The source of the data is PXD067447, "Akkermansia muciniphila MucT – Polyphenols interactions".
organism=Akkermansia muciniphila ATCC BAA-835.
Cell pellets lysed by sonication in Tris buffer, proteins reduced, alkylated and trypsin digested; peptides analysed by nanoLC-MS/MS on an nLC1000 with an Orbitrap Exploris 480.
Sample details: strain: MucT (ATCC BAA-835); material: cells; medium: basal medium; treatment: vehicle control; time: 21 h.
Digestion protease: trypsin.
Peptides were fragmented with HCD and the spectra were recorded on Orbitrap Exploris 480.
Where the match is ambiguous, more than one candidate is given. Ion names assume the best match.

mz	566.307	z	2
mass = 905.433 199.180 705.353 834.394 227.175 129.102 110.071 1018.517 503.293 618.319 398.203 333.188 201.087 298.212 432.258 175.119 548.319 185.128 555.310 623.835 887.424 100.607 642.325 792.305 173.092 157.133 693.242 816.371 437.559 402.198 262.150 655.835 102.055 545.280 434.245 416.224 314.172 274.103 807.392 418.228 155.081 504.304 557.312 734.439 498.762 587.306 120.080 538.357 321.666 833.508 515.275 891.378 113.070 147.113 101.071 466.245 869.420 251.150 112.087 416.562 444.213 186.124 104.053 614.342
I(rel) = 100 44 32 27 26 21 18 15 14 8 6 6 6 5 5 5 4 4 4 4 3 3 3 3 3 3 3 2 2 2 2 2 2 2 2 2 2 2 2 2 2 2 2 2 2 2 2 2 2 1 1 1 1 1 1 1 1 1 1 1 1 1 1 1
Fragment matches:
y1: 175.119
y2: 262.150
y3: 333.188
y4: 432.258
y5: 503.293
y6: 618.319
y7: 705.353
y8: 834.394
y9: 905.433
y10: 1018.517
b2: 227.175
b3: 298.212
y9-H2O: 887.424
y9-H2O(2+): 444.213
a2: 199.180
LA-CO internal: 157.133
AE-CO internal: 173.092
LA internal: 185.128
AE internal: 201.087
SDA internal: 274.103
LAE internal: 314.172
imm. E: 102.055
imm. R-NH3: 112.087
Peptide: ILAESDAVASR
Estimated confidence: 99%
Also possible: n/a
PTMs: none
Calculated monoisotopic mass: 1130.5932 Da
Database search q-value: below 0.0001
Protein: Excinuclease ABC C subunit domain protein (Amuc_1237, B2URH7)
Residues: 320-330
Protein's organism: Akkermansia muciniphila
Precursor neutral mass: 1130.599 Da
Order not fixed by the main ion series: none